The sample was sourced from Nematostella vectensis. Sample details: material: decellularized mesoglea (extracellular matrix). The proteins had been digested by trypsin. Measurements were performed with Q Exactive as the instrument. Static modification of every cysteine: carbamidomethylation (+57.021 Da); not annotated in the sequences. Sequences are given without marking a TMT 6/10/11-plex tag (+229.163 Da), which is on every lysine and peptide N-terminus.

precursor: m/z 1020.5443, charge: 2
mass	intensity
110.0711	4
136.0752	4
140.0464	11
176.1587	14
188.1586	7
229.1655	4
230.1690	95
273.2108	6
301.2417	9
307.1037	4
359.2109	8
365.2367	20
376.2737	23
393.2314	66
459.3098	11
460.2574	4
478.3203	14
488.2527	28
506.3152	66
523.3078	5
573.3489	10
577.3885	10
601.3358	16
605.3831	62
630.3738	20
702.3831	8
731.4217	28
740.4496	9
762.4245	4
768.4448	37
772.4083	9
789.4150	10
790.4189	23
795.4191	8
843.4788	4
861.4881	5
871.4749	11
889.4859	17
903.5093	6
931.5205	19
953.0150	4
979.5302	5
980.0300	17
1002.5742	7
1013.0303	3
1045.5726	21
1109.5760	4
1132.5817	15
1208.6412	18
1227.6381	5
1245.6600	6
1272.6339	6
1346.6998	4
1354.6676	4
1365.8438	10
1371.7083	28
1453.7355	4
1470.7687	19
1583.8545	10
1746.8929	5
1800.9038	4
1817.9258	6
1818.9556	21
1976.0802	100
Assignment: YIVYYNSITGNM(+15.99)K
Conf.: very high, 99%
Modifications: oxidation on M12 | Elemental formula: C88[13C]8H148N18[15N]2O26S | Calculated mass: 2039.0803 Da | Mass error: -3.1 ppm | Backbone bonds with an ion: 9 of 12 | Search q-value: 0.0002 | Source protein: ZP domain-containing protein (NEMVEDRAFT_v1g245496, A7SIJ9) | Protein positions: 107-119 | Taxon: Nematostella vectensis | Order taken from the database: N6-S7, T9-N11
Annotation: 376.2737 (y1+), 523.3078 (y2+), 795.4191 (y5+), 1109.5760 (y8+), 1272.6339 (y9+), 393.2314 (b1+), 506.3152 (b2+), 605.3831 (b3+), 768.4448 (b4+), 1132.5817 (b7+), 1245.6600 (b8+), 459.3098 (y2-CH4SO+), 573.3489 (y3-CH4SO+), 630.3738 (y4-CH4SO+), 731.4217 (y5-CH4SO+), 1045.5726 (y8-CH4SO+), 1208.6412 (y9-CH4SO+), 1371.7083 (y10-CH4SO+), 1470.7687 (y11-CH4SO+), 1583.8545 (y12-CH4SO+), 365.2367 (a1+), 478.3203 (a2+), 577.3885 (a3+), 740.4496 (a4+), 136.0752 (imm(Y)), 230.1690 (tag ion)